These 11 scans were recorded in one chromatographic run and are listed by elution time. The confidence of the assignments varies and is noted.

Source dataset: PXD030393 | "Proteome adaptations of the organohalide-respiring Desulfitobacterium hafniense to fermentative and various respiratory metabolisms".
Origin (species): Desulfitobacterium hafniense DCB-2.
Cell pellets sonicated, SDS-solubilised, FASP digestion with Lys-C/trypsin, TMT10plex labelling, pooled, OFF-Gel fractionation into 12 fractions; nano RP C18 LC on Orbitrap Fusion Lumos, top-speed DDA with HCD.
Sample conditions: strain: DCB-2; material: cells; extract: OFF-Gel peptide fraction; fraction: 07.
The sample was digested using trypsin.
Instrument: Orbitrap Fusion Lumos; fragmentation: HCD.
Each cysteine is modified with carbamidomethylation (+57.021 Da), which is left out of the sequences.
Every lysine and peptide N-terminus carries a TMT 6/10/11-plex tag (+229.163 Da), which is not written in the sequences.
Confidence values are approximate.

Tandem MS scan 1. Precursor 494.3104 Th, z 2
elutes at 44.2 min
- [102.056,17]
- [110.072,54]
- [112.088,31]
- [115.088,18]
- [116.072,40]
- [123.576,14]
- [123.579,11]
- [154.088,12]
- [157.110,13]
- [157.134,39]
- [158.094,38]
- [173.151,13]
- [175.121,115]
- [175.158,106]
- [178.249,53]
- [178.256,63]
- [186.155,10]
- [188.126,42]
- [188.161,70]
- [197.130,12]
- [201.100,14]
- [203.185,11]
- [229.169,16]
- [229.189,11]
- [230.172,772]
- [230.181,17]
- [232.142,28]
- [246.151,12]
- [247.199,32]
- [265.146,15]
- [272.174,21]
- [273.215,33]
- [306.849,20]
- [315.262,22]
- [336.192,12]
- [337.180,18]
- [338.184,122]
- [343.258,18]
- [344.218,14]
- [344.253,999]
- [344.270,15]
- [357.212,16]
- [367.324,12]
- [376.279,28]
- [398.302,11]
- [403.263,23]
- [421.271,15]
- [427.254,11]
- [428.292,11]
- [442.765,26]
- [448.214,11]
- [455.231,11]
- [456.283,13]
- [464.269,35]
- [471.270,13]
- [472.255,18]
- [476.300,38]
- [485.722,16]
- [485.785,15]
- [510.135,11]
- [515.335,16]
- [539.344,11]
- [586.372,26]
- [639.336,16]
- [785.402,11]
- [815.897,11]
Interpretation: no peptide assigned

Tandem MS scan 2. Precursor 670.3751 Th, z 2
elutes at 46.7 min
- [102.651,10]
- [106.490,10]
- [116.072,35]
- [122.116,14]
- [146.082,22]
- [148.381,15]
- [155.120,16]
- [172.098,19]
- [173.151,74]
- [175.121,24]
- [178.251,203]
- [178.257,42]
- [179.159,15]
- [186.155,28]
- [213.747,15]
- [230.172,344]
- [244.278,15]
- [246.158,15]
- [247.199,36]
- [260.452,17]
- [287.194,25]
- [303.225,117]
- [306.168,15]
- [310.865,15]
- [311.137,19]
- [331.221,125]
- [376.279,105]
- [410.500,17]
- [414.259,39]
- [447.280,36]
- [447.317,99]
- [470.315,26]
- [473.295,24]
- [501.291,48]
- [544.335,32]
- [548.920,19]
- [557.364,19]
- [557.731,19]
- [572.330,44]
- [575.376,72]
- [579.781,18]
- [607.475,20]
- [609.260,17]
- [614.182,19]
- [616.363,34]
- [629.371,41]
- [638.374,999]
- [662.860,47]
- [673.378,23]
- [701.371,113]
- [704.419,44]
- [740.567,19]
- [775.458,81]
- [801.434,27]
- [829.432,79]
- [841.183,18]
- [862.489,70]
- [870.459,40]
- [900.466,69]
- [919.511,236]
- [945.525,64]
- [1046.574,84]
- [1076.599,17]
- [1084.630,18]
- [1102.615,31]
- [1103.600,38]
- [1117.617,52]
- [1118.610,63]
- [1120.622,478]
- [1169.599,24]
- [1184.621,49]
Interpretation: TM[Oxidation]SAEQAK
Estimated probability: 90%
Mods: oxidation on M2
Chemical formula: C50[13C]8H100N12[15N]2O19S
Mass error: +10.3 ppm
Species: Desulfitobacterium hafniense
Order taken from the database: none
Interpreted peaks:
376.279	y(1)+
447.317	y(2)+
575.376	y(3)+
704.419	y(4)+
775.458	y(5)+
862.489	y(6)+
331.221	b(1)+
557.364	y(3)-H2O+
945.525	y(7)-CH4SO+
414.259	b(2)-CH4SO+
501.291	b(3)-CH4SO+
572.330	b(4)-CH4SO+
701.371	b(5)-CH4SO+
829.432	b(6)-CH4SO+
900.466	b(7)-CH4SO+
303.225	a(1)+
638.374	precursor-CH4SO++
230.172	intact tag

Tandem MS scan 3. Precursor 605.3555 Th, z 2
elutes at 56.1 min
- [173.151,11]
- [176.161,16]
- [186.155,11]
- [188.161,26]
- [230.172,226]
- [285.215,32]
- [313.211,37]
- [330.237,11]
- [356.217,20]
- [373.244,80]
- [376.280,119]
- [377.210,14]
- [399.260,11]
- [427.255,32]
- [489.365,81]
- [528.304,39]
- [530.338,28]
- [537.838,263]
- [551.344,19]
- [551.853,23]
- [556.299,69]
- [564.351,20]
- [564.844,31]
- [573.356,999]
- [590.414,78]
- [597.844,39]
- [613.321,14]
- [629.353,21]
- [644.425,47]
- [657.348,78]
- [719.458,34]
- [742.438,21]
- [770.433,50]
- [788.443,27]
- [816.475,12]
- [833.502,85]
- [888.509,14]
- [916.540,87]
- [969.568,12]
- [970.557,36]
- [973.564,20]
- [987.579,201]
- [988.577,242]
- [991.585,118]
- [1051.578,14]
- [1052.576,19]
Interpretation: M[Oxidation]ASEGIK
Estimated probability: 30%
Interpreted peaks:
376.280	y(1)+
489.365	y(2)+
833.502	y(6)+
377.210	b(1)+
816.475	y(6)-NH3+
230.172	intact tag

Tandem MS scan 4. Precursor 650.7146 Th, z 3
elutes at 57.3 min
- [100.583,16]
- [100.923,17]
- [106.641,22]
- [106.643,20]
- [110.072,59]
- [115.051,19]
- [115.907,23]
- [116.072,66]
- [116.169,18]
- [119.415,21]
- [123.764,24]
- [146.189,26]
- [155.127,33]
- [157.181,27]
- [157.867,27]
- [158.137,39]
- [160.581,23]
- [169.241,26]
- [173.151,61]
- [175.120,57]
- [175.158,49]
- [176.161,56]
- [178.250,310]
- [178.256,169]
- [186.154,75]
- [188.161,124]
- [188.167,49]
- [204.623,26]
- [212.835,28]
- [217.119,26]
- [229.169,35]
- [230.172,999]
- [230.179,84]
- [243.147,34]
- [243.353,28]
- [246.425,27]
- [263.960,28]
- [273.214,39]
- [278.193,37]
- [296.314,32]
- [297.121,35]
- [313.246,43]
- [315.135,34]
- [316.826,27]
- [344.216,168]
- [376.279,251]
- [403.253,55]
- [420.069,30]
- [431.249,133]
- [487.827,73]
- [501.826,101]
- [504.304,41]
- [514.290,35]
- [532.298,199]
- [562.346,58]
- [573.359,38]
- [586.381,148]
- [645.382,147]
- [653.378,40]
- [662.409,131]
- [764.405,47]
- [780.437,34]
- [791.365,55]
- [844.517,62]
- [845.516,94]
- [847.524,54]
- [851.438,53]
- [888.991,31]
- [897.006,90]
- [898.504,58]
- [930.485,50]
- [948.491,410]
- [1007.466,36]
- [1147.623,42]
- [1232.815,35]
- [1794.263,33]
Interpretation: NSTLKPSDSGEK
Estimated probability: 99%
Mods: only the fixed ones
Chemical formula: C75[13C]12H147N18[15N]3O28
Mass error: +9.3 ppm
Species: Desulfitobacterium hafniense
Order taken from the database: D8-S9, G10-E11
Interpreted peaks:
376.279	y(1)+
562.346	y(3)+
764.405	y(5)+
851.438	y(6)+
948.491	y(7)+
653.378	y(8)++
344.216	b(1)+
431.249	b(2)+
532.298	b(3)+
645.382	b(4)+
501.826	b(5)++
930.485	y(7)-H2O+
514.290	b(3)-H2O+
403.253	a(2)+
504.304	a(3)+
230.172	intact tag

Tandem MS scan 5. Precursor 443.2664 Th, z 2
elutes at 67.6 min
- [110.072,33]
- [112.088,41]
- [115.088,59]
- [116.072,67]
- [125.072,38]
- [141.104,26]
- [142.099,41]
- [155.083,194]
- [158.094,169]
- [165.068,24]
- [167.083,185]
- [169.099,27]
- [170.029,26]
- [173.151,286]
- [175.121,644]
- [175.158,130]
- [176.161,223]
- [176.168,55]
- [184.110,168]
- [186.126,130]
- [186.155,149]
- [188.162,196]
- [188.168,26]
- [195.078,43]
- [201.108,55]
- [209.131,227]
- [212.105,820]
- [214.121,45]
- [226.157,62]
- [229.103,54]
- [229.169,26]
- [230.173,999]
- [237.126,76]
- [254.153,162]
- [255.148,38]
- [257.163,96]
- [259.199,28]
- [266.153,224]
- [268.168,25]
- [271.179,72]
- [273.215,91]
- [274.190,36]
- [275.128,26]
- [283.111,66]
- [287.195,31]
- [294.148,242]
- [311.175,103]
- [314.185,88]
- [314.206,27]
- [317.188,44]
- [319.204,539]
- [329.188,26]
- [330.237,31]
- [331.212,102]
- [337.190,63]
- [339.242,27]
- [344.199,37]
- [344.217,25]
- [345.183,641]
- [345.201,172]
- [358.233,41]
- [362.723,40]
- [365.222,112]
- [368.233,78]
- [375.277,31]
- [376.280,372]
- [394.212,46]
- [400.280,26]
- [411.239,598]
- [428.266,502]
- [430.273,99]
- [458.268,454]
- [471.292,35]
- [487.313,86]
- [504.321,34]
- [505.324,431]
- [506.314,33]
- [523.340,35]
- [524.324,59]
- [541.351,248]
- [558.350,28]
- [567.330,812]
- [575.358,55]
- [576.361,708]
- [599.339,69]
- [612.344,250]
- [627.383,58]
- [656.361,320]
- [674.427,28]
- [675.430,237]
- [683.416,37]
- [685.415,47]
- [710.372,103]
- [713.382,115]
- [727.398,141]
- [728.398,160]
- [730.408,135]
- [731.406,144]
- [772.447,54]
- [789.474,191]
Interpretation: no confident match

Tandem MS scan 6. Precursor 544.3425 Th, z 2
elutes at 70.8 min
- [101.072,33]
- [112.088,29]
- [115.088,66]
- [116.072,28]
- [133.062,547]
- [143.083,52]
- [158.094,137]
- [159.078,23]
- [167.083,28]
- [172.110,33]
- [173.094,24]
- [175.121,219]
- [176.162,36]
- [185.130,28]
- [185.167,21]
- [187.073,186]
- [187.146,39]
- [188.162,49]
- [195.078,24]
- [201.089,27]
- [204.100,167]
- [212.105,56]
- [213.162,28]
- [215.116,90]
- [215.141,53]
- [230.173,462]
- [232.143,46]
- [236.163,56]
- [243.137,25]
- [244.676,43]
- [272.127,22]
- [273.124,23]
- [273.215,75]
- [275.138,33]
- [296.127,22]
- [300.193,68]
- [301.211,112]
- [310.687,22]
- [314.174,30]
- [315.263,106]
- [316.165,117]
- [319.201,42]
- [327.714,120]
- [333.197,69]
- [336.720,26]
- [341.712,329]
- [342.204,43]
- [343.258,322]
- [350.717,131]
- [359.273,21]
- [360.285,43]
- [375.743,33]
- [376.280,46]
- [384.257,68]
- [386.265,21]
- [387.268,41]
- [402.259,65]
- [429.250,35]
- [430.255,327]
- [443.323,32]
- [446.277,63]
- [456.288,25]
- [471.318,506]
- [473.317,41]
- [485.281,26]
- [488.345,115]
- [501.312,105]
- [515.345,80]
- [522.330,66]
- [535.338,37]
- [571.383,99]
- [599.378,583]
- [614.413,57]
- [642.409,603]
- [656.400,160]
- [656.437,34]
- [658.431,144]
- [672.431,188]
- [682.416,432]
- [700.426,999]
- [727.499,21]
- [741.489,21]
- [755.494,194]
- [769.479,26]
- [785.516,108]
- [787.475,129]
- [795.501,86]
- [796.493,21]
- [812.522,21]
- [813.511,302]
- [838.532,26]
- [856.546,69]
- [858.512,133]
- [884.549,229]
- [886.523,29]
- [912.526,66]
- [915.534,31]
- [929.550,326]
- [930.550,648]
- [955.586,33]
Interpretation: AEIVITGR
Estimated probability: 75%
Interpreted peaks:
175.121	y(1)+
232.143	y(2)+
446.277	y(4)+
658.431	y(6)+
787.475	y(7)+
301.211	b(1)+
430.255	b(2)+
642.409	b(4)+
755.494	b(5)+
856.546	b(6)+
158.094	y(1)-NH3+
215.116	y(2)-NH3+
316.165	y(3)-NH3+
429.250	y(4)-NH3+
838.532	b(6)-H2O+
273.215	a(1)+
402.259	a(2)+
515.345	a(3)+
614.413	a(4)+
727.499	a(5)+
535.338	precursor-H2O++
342.204	int(EIV)
112.088	imm. R-NH3
230.173	intact tag

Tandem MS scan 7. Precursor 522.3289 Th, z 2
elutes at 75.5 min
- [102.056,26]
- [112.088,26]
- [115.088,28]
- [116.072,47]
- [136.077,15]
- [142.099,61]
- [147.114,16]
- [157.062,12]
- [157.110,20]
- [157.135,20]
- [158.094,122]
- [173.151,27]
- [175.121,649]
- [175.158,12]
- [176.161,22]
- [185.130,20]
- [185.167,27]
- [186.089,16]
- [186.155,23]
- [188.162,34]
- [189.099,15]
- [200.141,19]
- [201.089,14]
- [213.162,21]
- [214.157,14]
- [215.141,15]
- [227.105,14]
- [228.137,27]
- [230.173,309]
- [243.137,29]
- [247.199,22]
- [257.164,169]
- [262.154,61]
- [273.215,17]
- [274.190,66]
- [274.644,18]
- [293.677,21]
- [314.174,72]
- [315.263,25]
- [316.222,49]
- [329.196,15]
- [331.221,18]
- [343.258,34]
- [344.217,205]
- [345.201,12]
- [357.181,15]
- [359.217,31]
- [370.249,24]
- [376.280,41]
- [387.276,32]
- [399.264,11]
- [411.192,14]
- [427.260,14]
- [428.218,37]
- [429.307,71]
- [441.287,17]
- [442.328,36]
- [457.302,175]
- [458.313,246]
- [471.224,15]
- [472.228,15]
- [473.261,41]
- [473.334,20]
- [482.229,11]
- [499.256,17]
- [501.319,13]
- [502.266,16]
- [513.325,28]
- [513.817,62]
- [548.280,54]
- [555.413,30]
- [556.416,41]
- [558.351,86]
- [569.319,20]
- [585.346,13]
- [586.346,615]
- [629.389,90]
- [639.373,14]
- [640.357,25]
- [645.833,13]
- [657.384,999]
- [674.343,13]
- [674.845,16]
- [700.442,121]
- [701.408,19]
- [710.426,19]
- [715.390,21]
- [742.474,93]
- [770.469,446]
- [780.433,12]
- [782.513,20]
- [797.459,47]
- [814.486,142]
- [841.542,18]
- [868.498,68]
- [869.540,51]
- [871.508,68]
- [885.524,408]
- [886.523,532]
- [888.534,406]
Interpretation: NLEAIVR
Estimated probability: 45%
Other candidates: NIEAIVR (45%)
Interpreted peaks, assuming the first:
175.121	y(1)+
274.190	y(2)+
387.276	y(3)+
458.313	y(4)+
700.442	y(6)+
344.217	b(1)+
457.302	b(2)+
586.346	b(3)+
657.384	b(4)+
770.469	b(5)+
869.540	b(6)+
157.110	y(1)-H2O+
158.094	y(1)-NH3+
257.164	y(2)-NH3+
370.249	y(3)-NH3+
441.287	y(4)-NH3+
569.319	b(3)-NH3+
639.373	b(4)-H2O+
640.357	b(4)-NH3+
316.222	a(1)+
429.307	a(2)+
558.351	a(3)+
629.389	a(4)+
742.474	a(5)+
841.542	a(6)+
513.325	precursor-H2O++
513.817	precursor-NH3++
157.135	int(AI-CO)
185.130	int(AI)
185.167	int(IV-CO)
201.089	int(EA)
213.162	int(IV)
215.141	int(LE-CO)
243.137	int(LE)
314.174	int(LEA)
427.260	int(LEAI)
102.056	imm. E
112.088	imm. R-NH3
230.173	intact tag

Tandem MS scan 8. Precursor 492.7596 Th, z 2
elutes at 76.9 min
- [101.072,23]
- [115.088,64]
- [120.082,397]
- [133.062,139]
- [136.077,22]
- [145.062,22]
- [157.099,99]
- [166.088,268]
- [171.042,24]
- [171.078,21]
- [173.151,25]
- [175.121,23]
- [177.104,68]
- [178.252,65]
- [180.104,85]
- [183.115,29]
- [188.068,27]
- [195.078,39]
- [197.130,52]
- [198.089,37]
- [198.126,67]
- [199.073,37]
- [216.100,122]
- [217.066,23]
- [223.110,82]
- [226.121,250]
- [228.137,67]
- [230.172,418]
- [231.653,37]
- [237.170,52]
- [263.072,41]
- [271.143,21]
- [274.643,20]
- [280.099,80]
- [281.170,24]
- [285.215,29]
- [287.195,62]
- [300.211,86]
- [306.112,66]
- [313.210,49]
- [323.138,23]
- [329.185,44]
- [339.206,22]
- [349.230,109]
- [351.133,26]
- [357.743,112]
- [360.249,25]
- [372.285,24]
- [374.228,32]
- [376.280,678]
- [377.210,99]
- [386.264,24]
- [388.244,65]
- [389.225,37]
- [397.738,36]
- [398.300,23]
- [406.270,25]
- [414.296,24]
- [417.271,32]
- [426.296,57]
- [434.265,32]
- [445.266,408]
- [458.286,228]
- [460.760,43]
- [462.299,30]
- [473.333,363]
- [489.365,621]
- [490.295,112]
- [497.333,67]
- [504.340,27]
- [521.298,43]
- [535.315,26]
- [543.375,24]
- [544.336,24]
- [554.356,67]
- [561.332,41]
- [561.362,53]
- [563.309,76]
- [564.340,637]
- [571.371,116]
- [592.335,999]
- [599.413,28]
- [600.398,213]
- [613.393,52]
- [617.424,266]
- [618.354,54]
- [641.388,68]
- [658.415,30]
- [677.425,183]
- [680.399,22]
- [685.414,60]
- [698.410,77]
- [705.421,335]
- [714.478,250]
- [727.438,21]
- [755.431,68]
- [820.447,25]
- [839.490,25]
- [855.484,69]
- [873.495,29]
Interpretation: unassigned

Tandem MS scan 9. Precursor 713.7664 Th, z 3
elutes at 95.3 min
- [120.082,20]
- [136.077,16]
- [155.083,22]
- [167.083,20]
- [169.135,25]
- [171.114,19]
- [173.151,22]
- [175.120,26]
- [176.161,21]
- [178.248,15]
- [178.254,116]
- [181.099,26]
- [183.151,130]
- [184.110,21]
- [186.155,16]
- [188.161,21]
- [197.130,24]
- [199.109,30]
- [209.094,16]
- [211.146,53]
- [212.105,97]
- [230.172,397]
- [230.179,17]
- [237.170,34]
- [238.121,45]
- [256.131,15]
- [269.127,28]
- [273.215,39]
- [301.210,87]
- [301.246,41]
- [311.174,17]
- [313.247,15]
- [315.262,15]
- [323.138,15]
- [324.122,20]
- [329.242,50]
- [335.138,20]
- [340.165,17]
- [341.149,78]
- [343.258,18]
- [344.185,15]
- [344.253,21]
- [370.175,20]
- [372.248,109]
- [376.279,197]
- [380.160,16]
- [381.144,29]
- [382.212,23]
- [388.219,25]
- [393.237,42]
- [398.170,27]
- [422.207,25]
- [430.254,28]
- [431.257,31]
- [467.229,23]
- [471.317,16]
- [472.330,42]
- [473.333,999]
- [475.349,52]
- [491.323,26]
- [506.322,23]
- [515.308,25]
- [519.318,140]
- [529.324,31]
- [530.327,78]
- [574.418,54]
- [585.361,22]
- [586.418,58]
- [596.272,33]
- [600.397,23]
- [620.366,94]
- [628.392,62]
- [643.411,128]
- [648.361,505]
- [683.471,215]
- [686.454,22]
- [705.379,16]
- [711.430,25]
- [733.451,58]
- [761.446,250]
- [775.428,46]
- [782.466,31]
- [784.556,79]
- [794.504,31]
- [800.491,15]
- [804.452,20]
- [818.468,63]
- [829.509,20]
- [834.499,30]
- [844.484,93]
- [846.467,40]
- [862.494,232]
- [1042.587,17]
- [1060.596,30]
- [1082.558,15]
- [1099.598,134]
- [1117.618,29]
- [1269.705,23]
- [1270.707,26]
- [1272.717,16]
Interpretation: VEGIM[Oxidation]APVNAQPIVVK
Estimated probability: 90%
Mods: oxidation on M5
Chemical formula: C91[13C]8H169N21[15N]2O26S
Mass error: +11.0 ppm
Species: Desulfitobacterium hafniense
Order taken from the database: E2-G3, P7-V8, N9-Q11
Interpreted peaks:
376.279	y(1)+
475.349	y(2)+
574.418	y(3)+
344.253	y(4)++
784.556	y(5)+
329.242	b(1)+
515.308	b(3)+
628.392	b(4)+
775.428	b(5)+
846.467	b(6)+
1042.587	b(8)+
711.430	b(5)-CH4SO+
782.466	b(6)-CH4SO+
301.246	a(1)+
600.397	a(4)+
818.468	a(6)+
230.172	intact tag

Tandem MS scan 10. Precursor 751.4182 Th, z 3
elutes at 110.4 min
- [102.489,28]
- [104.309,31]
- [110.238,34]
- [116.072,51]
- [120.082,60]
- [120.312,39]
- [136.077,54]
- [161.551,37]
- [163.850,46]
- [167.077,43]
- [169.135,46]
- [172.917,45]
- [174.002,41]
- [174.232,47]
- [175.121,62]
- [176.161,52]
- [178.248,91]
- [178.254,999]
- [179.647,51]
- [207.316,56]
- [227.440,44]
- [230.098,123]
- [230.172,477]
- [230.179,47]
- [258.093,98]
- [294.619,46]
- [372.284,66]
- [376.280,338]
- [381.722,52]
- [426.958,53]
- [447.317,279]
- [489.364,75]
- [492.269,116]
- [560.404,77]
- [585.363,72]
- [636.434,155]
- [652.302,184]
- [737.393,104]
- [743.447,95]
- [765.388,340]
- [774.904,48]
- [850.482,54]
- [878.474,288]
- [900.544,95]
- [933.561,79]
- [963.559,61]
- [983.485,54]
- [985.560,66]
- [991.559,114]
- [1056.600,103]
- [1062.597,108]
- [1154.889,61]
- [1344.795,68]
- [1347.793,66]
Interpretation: FDCLLIAPCTGNTLAK
Estimated probability: 99%
Mods: only the fixed ones
Chemical formula: C94[13C]8H168N22[15N]2O28S2
Mass error: +9.6 ppm
Species: Desulfitobacterium hafniense
Order taken from the database: F1-D2, P8-C9, T10-T13
Interpreted peaks:
376.280	y(1)+
447.317	y(2)+
560.404	y(3)+
933.561	y(7)+
492.269	b(2)+
652.302	b(3)+
765.388	b(4)+
878.474	b(5)+
991.559	b(6)+
1062.597	b(7)+
737.393	a(4)+
850.482	a(5)+
963.559	a(6)+
120.082	imm. F
230.172	intact tag

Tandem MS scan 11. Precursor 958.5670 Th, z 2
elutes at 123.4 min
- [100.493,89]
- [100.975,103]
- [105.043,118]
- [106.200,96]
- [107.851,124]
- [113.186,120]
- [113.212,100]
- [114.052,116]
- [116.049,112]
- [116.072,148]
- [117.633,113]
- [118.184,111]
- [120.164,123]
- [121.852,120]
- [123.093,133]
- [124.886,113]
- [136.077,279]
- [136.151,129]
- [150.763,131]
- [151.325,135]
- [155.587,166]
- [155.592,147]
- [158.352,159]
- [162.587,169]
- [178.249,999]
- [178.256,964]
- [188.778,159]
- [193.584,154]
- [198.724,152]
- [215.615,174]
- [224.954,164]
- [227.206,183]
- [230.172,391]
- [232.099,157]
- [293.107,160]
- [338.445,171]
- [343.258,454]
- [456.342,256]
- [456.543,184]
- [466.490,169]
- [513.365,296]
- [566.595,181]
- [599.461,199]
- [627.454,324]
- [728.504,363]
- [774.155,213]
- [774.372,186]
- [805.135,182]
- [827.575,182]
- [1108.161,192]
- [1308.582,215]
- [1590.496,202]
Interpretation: not identified